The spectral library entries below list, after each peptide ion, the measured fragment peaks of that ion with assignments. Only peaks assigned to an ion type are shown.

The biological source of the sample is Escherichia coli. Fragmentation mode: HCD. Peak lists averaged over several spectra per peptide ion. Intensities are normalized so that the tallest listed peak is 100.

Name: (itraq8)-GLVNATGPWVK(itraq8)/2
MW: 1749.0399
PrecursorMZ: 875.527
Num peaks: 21
305.212 37 tag ion
362.233 72 b1
447.324 42 a2
451.319 100 y1
475.319 69 b2
546.393 10 a3
550.388 17 y2
574.388 38 b3
688.434 41 b4
731.476 9 a5
759.472 30 b5
833.525 18 y4
842.513 10 b6-H2O
860.519 21 b6
890.544 17 y5
917.539 30 b7
991.595 11 y6
1172.683 11 a9
1176.673 10 y8
1200.670 13 b9
1299.751 12 b10
Certainty: 0.99

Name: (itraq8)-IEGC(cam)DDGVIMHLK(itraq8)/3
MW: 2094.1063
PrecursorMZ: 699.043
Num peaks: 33
102.056 4 Imm-E
104.054 12 Imm-M
110.073 100 Imm-H
129.104 6 internal-GV-CO
133.044 5 Imm-C(cam)
157.098 8 internal-GV
223.157 10 internal-HL-CO
241.114 5 internal-MH-CO
251.153 10 internal-HL
269.109 13 internal-MH
305.212 20 tag ion
351.236 24 y3^2+
382.194 8 internal-IMH
390.302 5 a1
416.757 6 y4^2+
418.297 38 b1
451.319 60 y1
452.329 9 y1 13C
547.341 18 b2
551.348 5 y7^2+
564.404 41 y2
604.364 5 b3
701.465 22 y3
764.397 4 b4
832.508 14 y4
879.423 6 b5
945.592 7 y5
994.448 11 b6
1051.473 35 b7
1122.547 10 a8
1150.544 30 b8
1263.630 11 b9
1394.671 7 b10
Certainty: 0.99

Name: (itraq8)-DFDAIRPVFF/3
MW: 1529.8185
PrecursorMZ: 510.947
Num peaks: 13
166.088 100 y1
305.213 14 tag ion
313.158 18 y2
341.234 11 internal-AIR
420.240 87 b1
560.311 15 b7^2+
567.310 13 b2
609.847 14 b8^2+
665.378 6 y5
682.336 44 b3
753.379 22 b4
778.464 9 y6
849.499 11 y7
Certainty: 0.99